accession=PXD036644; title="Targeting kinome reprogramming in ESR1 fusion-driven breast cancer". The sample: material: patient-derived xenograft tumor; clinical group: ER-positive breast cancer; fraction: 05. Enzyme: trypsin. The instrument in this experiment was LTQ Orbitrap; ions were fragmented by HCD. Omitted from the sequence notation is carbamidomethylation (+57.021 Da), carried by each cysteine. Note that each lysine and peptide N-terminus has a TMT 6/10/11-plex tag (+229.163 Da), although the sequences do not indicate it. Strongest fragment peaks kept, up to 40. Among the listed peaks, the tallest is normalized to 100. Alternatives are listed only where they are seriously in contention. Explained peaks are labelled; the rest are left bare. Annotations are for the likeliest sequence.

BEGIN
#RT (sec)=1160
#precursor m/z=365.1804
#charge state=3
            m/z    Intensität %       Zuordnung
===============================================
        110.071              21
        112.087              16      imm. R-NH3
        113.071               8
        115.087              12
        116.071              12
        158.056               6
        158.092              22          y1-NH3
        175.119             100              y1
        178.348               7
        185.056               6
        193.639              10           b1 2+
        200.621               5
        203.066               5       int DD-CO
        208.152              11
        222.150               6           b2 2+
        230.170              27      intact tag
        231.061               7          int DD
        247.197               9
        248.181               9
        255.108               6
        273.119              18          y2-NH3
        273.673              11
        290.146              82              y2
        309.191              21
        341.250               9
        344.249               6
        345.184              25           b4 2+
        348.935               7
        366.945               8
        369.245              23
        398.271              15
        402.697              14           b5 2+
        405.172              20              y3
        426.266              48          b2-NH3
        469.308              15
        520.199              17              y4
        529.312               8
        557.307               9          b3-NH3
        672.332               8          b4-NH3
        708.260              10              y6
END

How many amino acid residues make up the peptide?
Length: 7 residues.

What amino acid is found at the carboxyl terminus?
R = arginine.

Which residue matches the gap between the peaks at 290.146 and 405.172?
The gap equals 115.026 and corresponds to aspartate (D), which has a residue mass of 115.027.

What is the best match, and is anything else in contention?
#1 RGMDDDR | firm

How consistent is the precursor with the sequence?
m/z calculated: 365.1801. Resulting error: +0.8 ppm.

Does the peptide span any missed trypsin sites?
After R1; 1 in total.